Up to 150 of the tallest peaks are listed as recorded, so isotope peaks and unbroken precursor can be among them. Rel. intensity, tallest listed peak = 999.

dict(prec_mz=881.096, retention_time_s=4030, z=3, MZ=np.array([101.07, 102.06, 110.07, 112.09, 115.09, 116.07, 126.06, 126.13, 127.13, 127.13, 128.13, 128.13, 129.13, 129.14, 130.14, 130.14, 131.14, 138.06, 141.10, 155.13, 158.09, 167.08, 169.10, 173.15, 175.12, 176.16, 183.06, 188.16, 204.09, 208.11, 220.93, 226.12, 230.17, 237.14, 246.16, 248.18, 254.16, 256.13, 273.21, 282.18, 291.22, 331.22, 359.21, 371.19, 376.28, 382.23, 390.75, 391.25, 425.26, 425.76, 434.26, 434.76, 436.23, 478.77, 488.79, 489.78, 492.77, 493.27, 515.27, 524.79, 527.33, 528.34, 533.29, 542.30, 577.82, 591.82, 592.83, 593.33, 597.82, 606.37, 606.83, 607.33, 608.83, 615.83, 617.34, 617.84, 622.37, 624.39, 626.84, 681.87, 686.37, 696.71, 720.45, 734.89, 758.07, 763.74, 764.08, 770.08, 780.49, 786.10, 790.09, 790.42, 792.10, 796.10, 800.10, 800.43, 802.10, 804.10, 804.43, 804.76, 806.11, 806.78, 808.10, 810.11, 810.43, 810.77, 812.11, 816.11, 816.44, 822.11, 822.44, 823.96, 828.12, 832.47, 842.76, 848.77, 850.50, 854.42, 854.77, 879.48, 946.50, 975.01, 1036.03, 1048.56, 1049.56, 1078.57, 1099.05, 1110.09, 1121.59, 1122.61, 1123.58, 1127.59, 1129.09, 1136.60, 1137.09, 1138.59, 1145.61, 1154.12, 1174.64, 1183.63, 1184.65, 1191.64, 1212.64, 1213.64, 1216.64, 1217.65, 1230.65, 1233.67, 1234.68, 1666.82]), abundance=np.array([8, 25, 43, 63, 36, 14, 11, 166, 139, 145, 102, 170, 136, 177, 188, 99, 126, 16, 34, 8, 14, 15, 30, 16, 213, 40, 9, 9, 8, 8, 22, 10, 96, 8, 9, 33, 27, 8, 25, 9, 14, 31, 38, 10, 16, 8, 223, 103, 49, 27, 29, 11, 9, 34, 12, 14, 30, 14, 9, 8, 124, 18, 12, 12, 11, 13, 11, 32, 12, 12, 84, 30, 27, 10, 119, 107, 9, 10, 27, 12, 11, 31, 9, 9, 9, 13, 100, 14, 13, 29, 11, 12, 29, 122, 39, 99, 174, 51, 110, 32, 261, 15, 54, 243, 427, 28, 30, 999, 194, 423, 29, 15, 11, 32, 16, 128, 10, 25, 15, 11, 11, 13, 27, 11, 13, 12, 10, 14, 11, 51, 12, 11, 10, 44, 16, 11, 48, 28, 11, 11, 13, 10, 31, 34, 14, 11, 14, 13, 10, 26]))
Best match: (+229.16)-ES(+79.97)SREALVEPASES(+79.97)PRPALAR
Probability correct: 0.55
Other contenders: (+229.16)-ESS(+79.97)REALVEPASES(+79.97)PRPALAR (0.40)
Protein: Na(+)/H(+) exchange regulatory cofactor NHE-RF1 (Nherf1, P70441)
Measured neutral mass: 2640.266 Da
Peak assignments, taking the likeliest candidate:
175.12,y1 +R
246.16,y2 +A
527.33,y5 +PAL
780.49,y7 +PR
390.75,y7++
359.21,b1 +(+229.16)-E
158.09,y1-NH3
382.23,y7-NH3++
425.26,y8-H3PO4++
489.78,y9-H3PO4++
533.29,y10-H3PO4++
1233.67,y12-H3PO4
617.34,y12-H3PO4++
681.87,y13-H3PO4++
515.27,b3-H3PO4
436.23,b6-H3PO4++
492.77,b7-H3PO4++
542.30,b8-H3PO4++
1212.64,b9-H3PO4
606.83,b9-H3PO4++
331.22,a1
102.06,immonium E
112.09,immonium R-NH3
230.17,intact tag
126.13,reporter ion
127.13,reporter ion
127.13,reporter ion
128.13,reporter ion
128.13,reporter ion
129.13,reporter ion
129.14,reporter ion
130.14,reporter ion
130.14,reporter ion
131.14,reporter ion
391.25,y7++ isotope
425.76,y8-H3PO4++ isotope
493.27,b7-H3PO4++ isotope
528.34,y5 isotope
607.33,b9-H3PO4++ isotope
617.84,y12-H3PO4++ isotope
1213.64,b9-H3PO4 isotope
1234.68,y12-H3PO4 isotope

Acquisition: Sample: Mus musculus. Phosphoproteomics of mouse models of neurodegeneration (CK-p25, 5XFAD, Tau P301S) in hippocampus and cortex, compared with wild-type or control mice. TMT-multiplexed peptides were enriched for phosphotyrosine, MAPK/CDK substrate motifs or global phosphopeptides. Digestion: trypsin. The data were collected using HCD fragmentation.